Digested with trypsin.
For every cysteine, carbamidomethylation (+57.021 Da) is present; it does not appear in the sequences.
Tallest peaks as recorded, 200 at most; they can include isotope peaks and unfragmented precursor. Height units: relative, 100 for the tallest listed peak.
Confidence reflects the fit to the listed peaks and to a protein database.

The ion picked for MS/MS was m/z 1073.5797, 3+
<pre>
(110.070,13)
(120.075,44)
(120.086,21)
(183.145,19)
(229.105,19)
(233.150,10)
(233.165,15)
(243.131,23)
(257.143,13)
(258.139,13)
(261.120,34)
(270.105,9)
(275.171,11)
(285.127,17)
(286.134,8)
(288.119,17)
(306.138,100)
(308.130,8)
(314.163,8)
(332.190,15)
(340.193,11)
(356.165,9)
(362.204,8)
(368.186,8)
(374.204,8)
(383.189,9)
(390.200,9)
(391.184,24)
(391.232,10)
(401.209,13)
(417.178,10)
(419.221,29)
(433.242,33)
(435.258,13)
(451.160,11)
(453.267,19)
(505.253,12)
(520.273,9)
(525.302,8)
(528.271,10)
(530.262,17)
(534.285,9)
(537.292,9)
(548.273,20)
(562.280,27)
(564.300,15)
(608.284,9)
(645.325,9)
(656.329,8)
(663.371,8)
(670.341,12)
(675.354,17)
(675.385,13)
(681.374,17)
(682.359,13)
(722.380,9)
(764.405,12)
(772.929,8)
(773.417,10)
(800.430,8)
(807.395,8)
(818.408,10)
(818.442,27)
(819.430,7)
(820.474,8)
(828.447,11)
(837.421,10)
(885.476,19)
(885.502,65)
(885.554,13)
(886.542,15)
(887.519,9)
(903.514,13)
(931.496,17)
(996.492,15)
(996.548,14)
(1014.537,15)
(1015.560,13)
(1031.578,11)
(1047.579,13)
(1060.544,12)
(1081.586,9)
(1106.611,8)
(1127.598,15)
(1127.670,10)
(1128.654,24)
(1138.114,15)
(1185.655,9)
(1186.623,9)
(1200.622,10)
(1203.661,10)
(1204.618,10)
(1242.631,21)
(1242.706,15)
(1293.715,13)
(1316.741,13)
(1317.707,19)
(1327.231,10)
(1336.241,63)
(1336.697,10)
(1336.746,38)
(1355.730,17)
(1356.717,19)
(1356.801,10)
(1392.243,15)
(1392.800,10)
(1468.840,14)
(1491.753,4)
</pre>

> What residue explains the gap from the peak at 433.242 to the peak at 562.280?
gap=129.038; residue=glutamate (E); residue mass=129.043

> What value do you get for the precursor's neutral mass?
Subtract 1.00728 from the m/z and multiply the result by 3: 3217.717 Da.

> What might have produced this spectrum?
* SAFLEPISVHFHIGSQLLDLEPIIEASQK | almost certain, 99%

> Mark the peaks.
mz,ion
110.070,immonium H
258.139,y2-NH3
270.105,internal EAS-H2O
275.171,y2
288.119,internal EAS
306.138,b3
332.190,internal AFL
362.204,y3
390.200,internal FLE
391.232,a4
401.209,b4-H2O
419.221,b4
433.242,y4
453.267,internal LEPI
520.273,a5
530.262,b5-H2O
548.273,b5
562.280,y5
564.300,y10++
645.325,b6
675.354,y6
681.374,internal PISVHF
885.502,y8
996.548,y9-H2O
1014.537,y9
1060.544,y19-H2O++
1081.586,b10
1127.598,y10
1138.114,y20++
1242.631,y11
1327.231,y24-H2O++
1336.241,y24++
1336.746,y24++ 13C
1355.730,y12
1356.717,y12 13C
1392.243,y25-NH3++
1468.840,y13